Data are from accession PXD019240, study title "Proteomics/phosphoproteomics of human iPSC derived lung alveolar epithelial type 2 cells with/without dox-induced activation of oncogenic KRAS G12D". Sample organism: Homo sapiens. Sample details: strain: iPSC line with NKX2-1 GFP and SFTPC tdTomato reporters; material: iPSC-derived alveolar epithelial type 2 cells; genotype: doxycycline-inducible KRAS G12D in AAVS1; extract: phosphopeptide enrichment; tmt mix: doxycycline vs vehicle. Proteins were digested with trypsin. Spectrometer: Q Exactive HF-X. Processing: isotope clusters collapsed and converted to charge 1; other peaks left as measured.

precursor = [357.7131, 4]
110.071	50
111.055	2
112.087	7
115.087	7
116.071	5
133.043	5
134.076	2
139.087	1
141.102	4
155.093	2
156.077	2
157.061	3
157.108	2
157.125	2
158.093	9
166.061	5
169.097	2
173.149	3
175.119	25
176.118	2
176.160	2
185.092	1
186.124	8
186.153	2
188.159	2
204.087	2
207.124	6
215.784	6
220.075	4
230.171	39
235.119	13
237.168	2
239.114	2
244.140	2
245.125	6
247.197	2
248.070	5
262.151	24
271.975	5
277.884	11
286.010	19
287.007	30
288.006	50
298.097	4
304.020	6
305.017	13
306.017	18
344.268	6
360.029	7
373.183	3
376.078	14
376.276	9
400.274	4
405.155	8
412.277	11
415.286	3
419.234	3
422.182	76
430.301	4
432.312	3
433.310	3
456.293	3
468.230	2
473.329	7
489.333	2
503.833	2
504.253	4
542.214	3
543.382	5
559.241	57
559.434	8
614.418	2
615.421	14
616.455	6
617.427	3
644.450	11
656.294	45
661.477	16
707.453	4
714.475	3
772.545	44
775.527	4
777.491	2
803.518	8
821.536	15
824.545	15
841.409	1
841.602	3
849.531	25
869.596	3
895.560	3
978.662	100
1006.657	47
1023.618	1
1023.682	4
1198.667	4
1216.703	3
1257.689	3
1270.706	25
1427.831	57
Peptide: (tmt)-KGK(tmt)PHC(cam)SR - 80%; else K(tmt)GK(tmt)PHC(cam)SR - 15%
Localization is not certain.
Species: Homo sapiens | Observed mass: 1426.823 Da
Fragment assignments for the first candidate: y1 = 175.119; y2 = 262.151; y3 = 422.182; y4 = 559.241; y5 = 656.294; b2 = 415.286; b3 = 772.545; b4 = 869.596; b5 = 1006.657; b5 2+ = 503.833; y1-H2O = 157.108; y1-NH3 = 158.093; y2-H2O = 244.140; y2-NH3 = 245.125; y3-NH3 = 405.155; y4-NH3 = 542.214; a4 = 841.602; a5 = 978.662; p = 1427.831; imm(H) = 110.071; imm(R-NH3) = 112.087; imm(C(cam)) = 133.043; cleaved tag = 230.171